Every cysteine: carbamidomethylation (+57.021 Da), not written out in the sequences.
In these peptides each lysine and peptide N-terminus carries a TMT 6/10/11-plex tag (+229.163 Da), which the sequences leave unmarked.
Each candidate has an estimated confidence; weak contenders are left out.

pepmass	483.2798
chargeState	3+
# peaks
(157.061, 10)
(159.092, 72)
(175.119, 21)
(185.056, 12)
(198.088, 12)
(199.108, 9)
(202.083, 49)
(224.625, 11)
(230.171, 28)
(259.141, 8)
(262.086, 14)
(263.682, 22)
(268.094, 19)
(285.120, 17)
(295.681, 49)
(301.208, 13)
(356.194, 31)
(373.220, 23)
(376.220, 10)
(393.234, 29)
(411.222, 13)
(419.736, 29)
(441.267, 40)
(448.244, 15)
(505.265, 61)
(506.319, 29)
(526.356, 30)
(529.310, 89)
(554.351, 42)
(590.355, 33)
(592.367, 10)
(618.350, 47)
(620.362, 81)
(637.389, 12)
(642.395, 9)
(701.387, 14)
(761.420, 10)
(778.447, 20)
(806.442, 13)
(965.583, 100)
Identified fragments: y5 = 529.310; b3 = 620.362; Imm-W = 159.092; y3-NH3 = 356.194; b1 = 393.234; b2 = 506.319; tag ion = 230.171; y3 = 373.220; y1 = 175.119; a4 = 778.447; b4 = 806.442; a3 = 592.367; y6 = 642.395; y2-NH3 = 259.141
Sequence: YLNWIGVPTR
Est. probability: 99%
Mods: only the fixed ones
Theoretical neutral mass: 1446.8186 Da
Matched intensity: 40%
Cleavages seen: 7 of 9
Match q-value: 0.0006
Source protein: 6-phosphofructo-2-kinase/fructose-2,6-bisphosphatase 4 (PFKFB4, Q16877)
Position in protein: 62-71
Observed mass: 1446.818 Da
Order not fixed by the main ion series: G6-V7, P8-T9

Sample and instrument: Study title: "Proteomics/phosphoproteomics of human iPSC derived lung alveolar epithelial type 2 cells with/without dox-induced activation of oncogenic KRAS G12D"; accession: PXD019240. Sample source (organism): Homo sapiens. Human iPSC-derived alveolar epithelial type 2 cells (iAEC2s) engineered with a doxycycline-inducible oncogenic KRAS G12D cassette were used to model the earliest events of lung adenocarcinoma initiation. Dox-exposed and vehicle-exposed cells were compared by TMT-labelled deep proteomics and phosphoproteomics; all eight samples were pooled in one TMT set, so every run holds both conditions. The digest was prepared with trypsin. Acquired on Q Exactive HF-X. Where isotope peaks gave a fragment's charge, it was converted to its singly charged m/z.